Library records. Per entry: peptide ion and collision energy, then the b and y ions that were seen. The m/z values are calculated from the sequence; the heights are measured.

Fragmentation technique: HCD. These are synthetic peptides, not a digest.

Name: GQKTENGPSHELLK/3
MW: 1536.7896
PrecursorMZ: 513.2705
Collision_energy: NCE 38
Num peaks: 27
147.113 100 y1
186.087 37 b2
187.144 3 y3^2+
260.197 30 y2
314.182 4 b3
320.195 6 y5^2+
373.281 21 y3
412.237 15 y7^2+
415.230 4 b4
440.748 23 y8^2+
450.215 4 b9^2+
497.769 12 y9^2+
502.324 24 y4
518.744 5 b10^2+
544.273 4 b5
583.265 25 b11^2+
612.815 11 y11^2+
639.382 23 y5
639.807 4 b12^2+
676.862 13 y12^2+
715.337 5 b7
726.414 30 y6
823.467 23 y7
880.489 26 y8
899.422 4 b9
994.532 12 y9
1224.622 4 y11

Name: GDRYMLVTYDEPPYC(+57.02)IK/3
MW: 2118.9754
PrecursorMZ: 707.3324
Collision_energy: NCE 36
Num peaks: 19
147.113 17 y1
260.197 3 y2
329.157 4 b3
340.675 8 y5^2+
389.202 29 y6^2+
420.228 15 y3
583.291 10 y4
623.261 18 b5
680.344 46 y5
736.345 44 b6
777.396 100 y6
835.413 36 b7
906.439 3 y7
936.461 17 b8
1021.466 10 y8
1099.524 3 b9
1184.529 3 y9
1214.551 20 b10
1343.594 3 b11

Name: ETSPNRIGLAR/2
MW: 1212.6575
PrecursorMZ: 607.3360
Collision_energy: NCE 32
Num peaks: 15
175.119 53 y1
231.098 6 b2
246.156 4 y2
343.227 3 y6^2+
359.240 1 y3
416.262 22 y4
448.775 14 y8^2+
492.291 9 y9^2+
529.346 18 y5
542.815 100 y10^2+
685.326 7 b6
855.432 4 b8
896.542 1 y8
968.516 6 b9
1039.553 22 b10

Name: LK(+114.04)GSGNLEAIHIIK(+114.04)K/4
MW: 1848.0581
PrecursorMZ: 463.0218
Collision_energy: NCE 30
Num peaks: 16
147.113 65 y1
356.229 16 b2
376.742 100 y5^2+
389.251 38 y2
433.285 20 y6^2+
468.803 78 y7^2+
500.283 8 b4
502.335 58 y3
533.324 72 y8^2+
557.304 35 b5
589.866 25 y9^2+
615.419 49 y4
671.347 64 b6
747.425 15 y13^2+
752.478 60 y5
865.562 12 y6

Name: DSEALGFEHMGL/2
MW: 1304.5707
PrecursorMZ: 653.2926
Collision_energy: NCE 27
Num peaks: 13
132.102 33 y1
189.123 11 y2
203.066 16 b2
332.109 30 b3
403.146 66 b4
452.223 4 y8^2+
457.223 16 y4
516.230 25 b5
586.265 10 y5
733.334 14 y6
790.355 100 y7
903.439 42 y8
974.476 23 y9

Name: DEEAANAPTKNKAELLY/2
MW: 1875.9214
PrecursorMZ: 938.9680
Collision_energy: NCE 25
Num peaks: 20
245.077 17 b2
295.165 10 y2
374.119 28 b3
445.157 31 b4
516.194 24 b5
630.237 14 b6
670.826 3 b13^2+
681.375 3 y12^2+
701.274 52 b7
716.893 7 y13^2+
735.347 24 b14^2+
752.412 10 y14^2+
791.889 48 b15^2+
816.933 7 y15^2+
848.431 100 b16^2+
881.455 10 y16^2+
978.562 3 y8
1176.662 28 y10
1247.699 3 y11
1361.742 3 y12

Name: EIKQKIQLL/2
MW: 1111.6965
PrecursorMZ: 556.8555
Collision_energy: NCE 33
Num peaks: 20
132.102 47 y1
243.134 27 b2
245.186 99 y2
370.737 16 b6^2+
371.229 7 b3
373.245 18 y3
434.766 8 b7^2+
435.792 95 y7^2+
486.329 6 y4
491.308 31 b8^2+
492.334 21 y8^2+
499.287 22 b4
614.424 46 y5
627.382 19 b5
740.466 40 b6
742.482 57 y6
868.525 20 b7
870.577 100 y7
981.609 6 b8
983.661 2 y8

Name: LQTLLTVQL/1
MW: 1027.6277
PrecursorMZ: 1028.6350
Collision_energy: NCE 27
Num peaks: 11
242.150 62 b2
260.160 45 y2
343.198 89 b3
359.229 14 y3
456.282 100 b4
460.277 11 y4
569.366 53 b5
573.361 25 y5
670.413 43 b6
769.482 50 b7
897.540 20 b8

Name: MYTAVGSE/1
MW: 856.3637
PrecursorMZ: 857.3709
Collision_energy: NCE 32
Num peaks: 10
148.060 21 y1
235.092 32 y2
292.114 29 y3
295.111 73 b2
391.182 26 y4
396.159 100 b3
462.219 8 y5
467.196 51 b4
563.267 8 y6
566.264 14 b5

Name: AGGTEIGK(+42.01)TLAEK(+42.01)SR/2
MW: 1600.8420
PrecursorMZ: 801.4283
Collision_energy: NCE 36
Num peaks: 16
129.066 3 b2
175.119 7 y1
186.087 3 b3
262.151 7 y2
287.135 6 b4
416.178 9 b5
432.257 15 y3
529.262 2 b6
561.299 11 y4
632.336 23 y5
745.420 20 y6
846.468 41 y7
1016.573 16 y8
1073.595 100 y9
1186.679 28 y10
1315.722 7 y11